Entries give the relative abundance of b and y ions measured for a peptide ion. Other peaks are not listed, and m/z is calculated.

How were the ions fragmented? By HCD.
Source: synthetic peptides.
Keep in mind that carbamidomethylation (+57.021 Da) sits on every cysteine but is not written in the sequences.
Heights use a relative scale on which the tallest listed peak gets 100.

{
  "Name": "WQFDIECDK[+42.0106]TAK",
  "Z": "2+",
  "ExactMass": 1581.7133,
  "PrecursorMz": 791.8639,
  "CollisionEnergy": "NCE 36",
  "peak_list": {"147.113": [22, "y1"], "218.150": [24, "y2"], "315.145": [87, "b2"], "319.198": [43, "y3"], "462.214": [4, "b3"], "489.303": [81, "y4"], "577.241": [9, "b4"], "604.330": [41, "y5"], "690.325": [3, "b5"], "764.361": [72, "y6"], "893.403": [95, "y7"], "1006.487": [56, "y8"], "1121.514": [54, "y9"], "1268.583": [100, "y10"]}
}

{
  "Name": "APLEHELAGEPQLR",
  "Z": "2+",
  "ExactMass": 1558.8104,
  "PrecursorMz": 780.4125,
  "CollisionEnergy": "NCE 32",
  "peak_list": {"169.097": [30, "b2"], "175.119": [20, "y1"], "282.181": [13, "b3"], "288.203": [4, "y2"], "411.224": [22, "b4"], "513.314": [86, "y4"], "548.283": [26, "b5"], "575.304": [55, "y10(2+)"], "639.826": [16, "y11(2+)"], "642.357": [9, "y5"], "677.325": [40, "b6"], "693.357": [2, "b13(2+)"], "696.367": [9, "y12(2+)"], "699.378": [71, "y6"], "744.894": [44, "y13(2+)"], "770.416": [85, "y7"], "790.409": [27, "b7"], "861.446": [18, "b8"], "883.500": [100, "y8"], "918.468": [5, "b9"], "1012.542": [88, "y9"], "1047.510": [20, "b10"], "1149.601": [64, "y10"], "1278.644": [25, "y11"], "1385.706": [2, "b13"], "1391.728": [19, "y12"]}
}

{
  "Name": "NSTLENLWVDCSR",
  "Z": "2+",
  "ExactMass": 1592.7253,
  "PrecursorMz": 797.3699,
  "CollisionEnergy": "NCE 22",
  "peak_list": {"175.119": [5, "y1"], "202.082": [13, "b2"], "262.151": [8, "y2"], "303.130": [11, "b3"], "416.214": [11, "b4"], "422.182": [13, "y3"], "537.209": [55, "y4"], "545.257": [17, "b5"], "636.277": [54, "y5"], "646.309": [2, "y10(2+)"], "659.299": [8, "b6"], "696.832": [17, "y11(2+)"], "740.348": [4, "y12(2+)"], "772.384": [30, "b7"], "822.356": [100, "y6"], "935.440": [24, "y7"], "958.463": [12, "b8"], "1049.483": [36, "y8"], "1057.531": [14, "b9"], "1172.558": [2, "b10"], "1178.526": [40, "y9"], "1291.610": [18, "y10"], "1392.658": [5, "y11"], "1419.621": [1, "b12"]}
}

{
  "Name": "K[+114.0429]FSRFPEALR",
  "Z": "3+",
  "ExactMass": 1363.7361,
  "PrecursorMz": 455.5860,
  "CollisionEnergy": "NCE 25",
  "peak_list": {"175.119": [3, "y1"], "288.203": [1, "y2"], "293.171": [14, "y5(2+)"], "317.177": [5, "b4(2+)"], "359.240": [9, "y3"], "366.706": [2, "y6(2+)"], "390.214": [4, "b2"], "390.711": [9, "b5(2+)"], "439.238": [3, "b6(2+)"], "444.756": [5, "y7(2+)"], "477.246": [1, "b3"], "488.272": [100, "y8(2+)"], "503.759": [3, "b7(2+)"], "539.277": [2, "b8(2+)"], "561.806": [65, "y9(2+)"], "585.336": [22, "y5"], "633.347": [3, "b4"], "732.404": [3, "y6"], "780.415": [4, "b5"]}
}

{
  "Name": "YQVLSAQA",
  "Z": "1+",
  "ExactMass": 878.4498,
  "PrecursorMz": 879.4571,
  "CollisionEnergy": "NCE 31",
  "peak_list": {"218.114": [8, "y2"], "289.151": [4, "y3"], "292.129": [100, "b2"], "376.183": [3, "y4"], "391.198": [61, "b3"], "489.267": [5, "y5"], "504.282": [5, "b4"], "588.335": [2, "y6"], "591.314": [3, "b5"], "662.351": [3, "b6"]}
}

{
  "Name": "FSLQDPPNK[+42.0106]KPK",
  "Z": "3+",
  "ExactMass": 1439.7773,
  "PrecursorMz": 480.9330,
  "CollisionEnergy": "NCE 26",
  "peak_list": {"147.113": [5, "y1"], "235.108": [12, "b2"], "244.166": [6, "y2"], "377.235": [5, "y6(2+)"], "425.761": [100, "y7(2+)"], "476.250": [1, "b4"], "483.274": [6, "y8(2+)"], "547.304": [6, "y9(2+)"], "591.277": [10, "b5"], "603.846": [18, "y10(2+)"], "647.362": [26, "y11(2+)"], "656.409": [1, "y5"], "753.462": [9, "y6"], "850.515": [23, "y7"], "965.541": [6, "y8"]}
}

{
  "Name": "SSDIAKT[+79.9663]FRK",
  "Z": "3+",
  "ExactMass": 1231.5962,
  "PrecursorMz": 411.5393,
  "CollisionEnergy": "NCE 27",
  "peak_list": {"147.113": [50, "y1"], "175.071": [81, "b2"], "225.645": [5, "y3(2+)"], "290.098": [31, "b3"], "303.214": [6, "y2"], "316.152": [11, "y4(2+)"], "380.199": [12, "y5(2+)"], "403.182": [7, "b4"], "415.718": [50, "y6(2+)"], "450.282": [41, "y3"], "472.260": [56, "y7(2+)"], "529.773": [100, "y8(2+)"], "573.289": [55, "y9(2+)"], "602.314": [8, "b6"], "631.296": [7, "y4"], "759.391": [8, "y5"], "830.428": [21, "y6"]}
}

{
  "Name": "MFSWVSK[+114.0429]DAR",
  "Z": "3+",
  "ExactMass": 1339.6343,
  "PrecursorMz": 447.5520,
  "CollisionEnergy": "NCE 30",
  "peak_list": {"175.119": [11, "y1"], "246.156": [46, "y2"], "279.116": [13, "b2"], "302.164": [2, "y4(2+)"], "345.680": [8, "y5(2+)"], "361.183": [21, "y3"], "366.148": [7, "b3"], "395.214": [7, "y6(2+)"], "488.254": [6, "y7(2+)"], "531.770": [5, "y8(2+)"], "603.321": [17, "y4"], "605.304": [4, "y9(2+)"], "690.353": [100, "y5"], "789.421": [66, "y6"], "975.501": [10, "y7"], "1062.533": [6, "y8"]}
}

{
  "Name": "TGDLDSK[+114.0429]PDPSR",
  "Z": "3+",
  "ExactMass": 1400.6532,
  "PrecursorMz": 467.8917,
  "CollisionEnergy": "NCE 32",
  "peak_list": {"159.076": [10, "b2"], "175.119": [6, "y1"], "180.106": [2, "y3(2+)"], "262.151": [2, "y2"], "274.103": [24, "b3"], "286.145": [15, "y5(2+)"], "359.204": [100, "y3"], "387.187": [4, "b4"], "407.214": [3, "y6(2+)"], "450.730": [1, "y7(2+)"], "474.231": [7, "y4"], "502.214": [7, "b5"], "571.283": [60, "y5"], "589.246": [2, "b6"], "813.421": [2, "y6"], "900.453": [2, "y7"], "1015.480": [2, "y8"]}
}

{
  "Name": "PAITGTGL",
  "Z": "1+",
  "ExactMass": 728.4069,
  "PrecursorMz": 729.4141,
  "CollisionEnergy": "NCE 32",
  "peak_list": {"169.097": [100, "b2"], "189.123": [11, "y2"], "282.181": [68, "b3"], "290.171": [19, "y3"], "383.229": [46, "b4"], "440.250": [22, "b5"], "448.240": [39, "y5"], "541.298": [16, "b6"], "561.324": [14, "y6"], "598.320": [13, "b7"]}
}

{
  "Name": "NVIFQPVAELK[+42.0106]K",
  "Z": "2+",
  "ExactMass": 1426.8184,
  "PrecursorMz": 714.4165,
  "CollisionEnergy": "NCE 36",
  "peak_list": {"147.113": [3, "y1"], "214.119": [100, "b2"], "317.218": [30, "y2"], "327.203": [44, "b3"], "413.755": [3, "y7(2+)"], "430.302": [22, "y3"], "474.271": [3, "b4"], "559.345": [13, "y4"], "630.382": [24, "y5"], "729.451": [5, "y6"], "826.503": [77, "y7"], "954.562": [4, "y8"], "1101.630": [17, "y9"], "1111.615": [1, "b10"], "1214.714": [7, "y10"]}
}